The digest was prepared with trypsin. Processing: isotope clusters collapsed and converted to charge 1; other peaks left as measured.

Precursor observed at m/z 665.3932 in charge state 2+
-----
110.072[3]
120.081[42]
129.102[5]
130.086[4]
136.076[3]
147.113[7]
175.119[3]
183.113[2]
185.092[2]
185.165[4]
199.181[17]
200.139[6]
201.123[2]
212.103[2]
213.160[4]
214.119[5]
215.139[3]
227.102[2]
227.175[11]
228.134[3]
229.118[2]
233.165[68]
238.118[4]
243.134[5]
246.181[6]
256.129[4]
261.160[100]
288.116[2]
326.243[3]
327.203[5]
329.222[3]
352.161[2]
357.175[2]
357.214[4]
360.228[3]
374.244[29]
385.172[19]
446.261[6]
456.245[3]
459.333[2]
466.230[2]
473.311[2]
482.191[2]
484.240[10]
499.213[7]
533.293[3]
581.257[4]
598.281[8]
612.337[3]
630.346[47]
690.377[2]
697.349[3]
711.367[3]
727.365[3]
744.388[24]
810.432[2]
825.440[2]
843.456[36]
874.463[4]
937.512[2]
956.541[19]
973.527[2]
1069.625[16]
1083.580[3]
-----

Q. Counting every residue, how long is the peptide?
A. 12 residues long.

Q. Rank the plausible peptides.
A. LFLIVNPSAEVK, probability 99%

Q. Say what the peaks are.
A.
- immonium F, 120.081
- y1-H2O, 129.102
- y1-NH3, 130.086
- y1, 147.113
- int. PS, 185.092
- int. IV-CO, 185.165
- int. LI-CO, 199.181
- int. EV-CO, 201.123
- int. NP, 212.103
- int. IV, 213.160
- int. VN, 214.119
- int. LI, 227.175
- int. EV, 229.118
- a2, 233.165
- int. PSA-H2O, 238.118
- y2, 246.181
- int. PSA, 256.129
- b2, 261.160
- int. SAE, 288.116
- int. LIV, 326.243
- int. IVN, 327.203
- y3-H2O, 357.214
- b3, 374.244
- int. PSAE, 385.172
- y4, 446.261
- int. FLIV, 473.311
- int. PSAEV, 484.240
- y5, 533.293
- y6-H2O, 612.337
- y6, 630.346
- y7-NH3, 727.365
- y7, 744.388
- y8-H2O, 825.440
- y8, 843.456
- y9, 956.541
- y10, 1069.625

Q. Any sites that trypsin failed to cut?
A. None.

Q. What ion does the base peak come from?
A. Peak m/z 261.160 -> b2: the first 2 residues (LF), charge 1+.

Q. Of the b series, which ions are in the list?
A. b2 and b3.

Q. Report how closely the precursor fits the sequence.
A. Error +1.1 ppm vs. calculated m/z 665.3925.